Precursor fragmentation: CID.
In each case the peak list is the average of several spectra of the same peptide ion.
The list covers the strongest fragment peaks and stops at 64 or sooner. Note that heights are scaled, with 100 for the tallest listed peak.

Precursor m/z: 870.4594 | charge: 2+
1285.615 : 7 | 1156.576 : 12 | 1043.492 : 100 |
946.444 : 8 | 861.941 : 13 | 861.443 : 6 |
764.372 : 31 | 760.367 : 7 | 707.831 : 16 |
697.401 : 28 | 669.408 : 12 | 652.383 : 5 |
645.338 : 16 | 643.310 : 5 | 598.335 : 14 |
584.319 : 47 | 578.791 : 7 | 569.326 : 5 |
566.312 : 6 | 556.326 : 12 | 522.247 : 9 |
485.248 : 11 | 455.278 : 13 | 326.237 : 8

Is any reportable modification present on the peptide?
No reportable modification.

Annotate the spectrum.
y5 645.338, y6 760.367, y7 946.444, y8 1043.492, y8^2 522.247, y9 1156.576, y9^2 578.791, y10 1285.615, y10^2 643.310, y11^2 707.831, y12^2 764.372, b3 326.237, b4 455.278, b5 584.319, b6 697.401, b5-H2O 566.312, a5 556.326, a6 669.408, p-H2O^2 861.443, p-NH3^2 861.941, int. LEEL 485.248

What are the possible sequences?
LVLEELPWDHSFVR
Estimated confidence: very high

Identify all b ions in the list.
b3, b4, b5 and b6.

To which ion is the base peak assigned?
m/z 1043.492 is identified as y8, representing the last 8 residues (PWDHSFVR), charge 1+.

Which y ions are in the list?
y5, y6, y7, y8, y9, y10, y11 and y12.

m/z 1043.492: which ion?
m/z 1043.492, ion y8, the last 8 residues (PWDHSFVR), charge 1+.